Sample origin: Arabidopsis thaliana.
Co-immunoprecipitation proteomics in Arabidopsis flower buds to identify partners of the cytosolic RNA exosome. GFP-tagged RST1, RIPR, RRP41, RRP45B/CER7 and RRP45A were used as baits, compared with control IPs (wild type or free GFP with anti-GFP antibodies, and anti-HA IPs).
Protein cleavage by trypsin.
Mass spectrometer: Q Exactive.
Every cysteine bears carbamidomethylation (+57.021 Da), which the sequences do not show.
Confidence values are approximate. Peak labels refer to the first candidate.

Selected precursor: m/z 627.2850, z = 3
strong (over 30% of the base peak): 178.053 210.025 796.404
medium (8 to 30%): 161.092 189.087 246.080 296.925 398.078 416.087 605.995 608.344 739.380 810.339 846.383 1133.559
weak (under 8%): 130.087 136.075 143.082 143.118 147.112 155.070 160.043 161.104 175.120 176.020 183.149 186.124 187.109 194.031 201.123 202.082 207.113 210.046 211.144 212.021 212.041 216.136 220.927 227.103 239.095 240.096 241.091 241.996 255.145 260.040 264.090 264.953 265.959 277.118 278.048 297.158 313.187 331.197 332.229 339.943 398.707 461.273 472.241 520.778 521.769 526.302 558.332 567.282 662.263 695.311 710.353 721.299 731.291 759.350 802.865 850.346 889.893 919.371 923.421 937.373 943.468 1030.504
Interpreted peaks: 130.087 [y1-NH3], 147.112 [y1], 161.092 [a2], 189.087 [b2], 332.229 [y3], 398.707 [y7^2], 461.273 [y4], 472.241 [y8^2], 608.344 [y5], 695.311 [y12^2], 721.299 [b7], 739.380 [y6], 759.350 [y13^2], 796.404 [y7], 802.865 [y14^2], 846.383 [y15^2], 850.346 [b8], 889.893 [y16^2], 919.371 [b9-H2O], 937.373 [b9], 943.468 [y8], 1030.504 [y9]
Peptide candidates:
1) TSSSKDDESFGMFEGKK (very high)
Mods: none
Molecular formula: C79H122N20O31S
Monoisotopic mass: 1878.8306 Da
Precursor mass error: +1.4 ppm
Matched intensity: 30%
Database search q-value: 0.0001
Precursor neutral mass: 1878.833 Da